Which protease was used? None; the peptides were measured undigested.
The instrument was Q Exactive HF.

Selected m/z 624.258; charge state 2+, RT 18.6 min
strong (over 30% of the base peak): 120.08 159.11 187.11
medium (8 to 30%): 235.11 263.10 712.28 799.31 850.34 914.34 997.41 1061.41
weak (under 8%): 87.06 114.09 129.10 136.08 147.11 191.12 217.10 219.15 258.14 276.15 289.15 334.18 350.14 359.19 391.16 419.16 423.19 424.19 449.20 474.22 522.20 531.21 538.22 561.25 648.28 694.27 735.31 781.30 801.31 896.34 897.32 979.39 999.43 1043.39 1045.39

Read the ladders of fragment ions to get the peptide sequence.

Taking the precursor at m/z 624.258 with its charge of 2+, we get a neutral mass of 1246.501 Da.

y series, C-terminal end first, starting from the mass of water plus a proton (19.018):
y1 147.11: +128.09 = K
y2 276.15: +129.04 = E
y3 423.19: +147.04 = M(+15.99)
y4 538.22: +115.03 = D
y6 712.28: +174.06 = a gap that may be A + C, or S + S (this step gives no order)
y7 799.31: +87.03 = S
y8 914.34: +115.03 = D
y9 1061.41: +147.07 = F
MH+ - last y ion: 186.10 = a gap that may be W, or S + V (this step gives no order)

b ladder, starting at 1.007 for a proton, read from the N-terminus:
b2 187.11: +186.10 = a gap that may be S + V (this step gives no order)
b3 334.18: +147.07 = F
b4 449.20: +115.02 = D

Partial sequence: {186.10}FDS{174.06}DM(ox)EK.

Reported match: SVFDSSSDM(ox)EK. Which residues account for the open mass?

186.10: SV, 186.100 by calculation
174.06: SS, 174.064 by calculation
Peptide mass: 1246.502 Da (calculated).

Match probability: 99%
Fragment assignments:
ion	m/z
imm F	120.08
y1-H2O	129.10
y1	147.11
a2	159.11
b2	187.11
internal FD-CO	235.11
y2-H2O	258.14
internal FD	263.10
y2	276.15
b3	334.18
internal FDS	350.14
y3-CH4SO	359.19
y7-H2O++	391.16
y3	423.19
b4	449.20
y4-CH4SO	474.22
y9-H2O++	522.20
y9++	531.21
y4	538.22
y5-CH4SO	561.25
y6-CH4SO	648.28
y6-H2O	694.27
y6	712.28
y7-CH4SO	735.31
y7-H2O	781.30
y7	799.31
y8-CH4SO	850.34
y8-H2O	896.34
y8	914.34
y9-CH4SO	997.41
y9-H2O	1043.39
y9	1061.41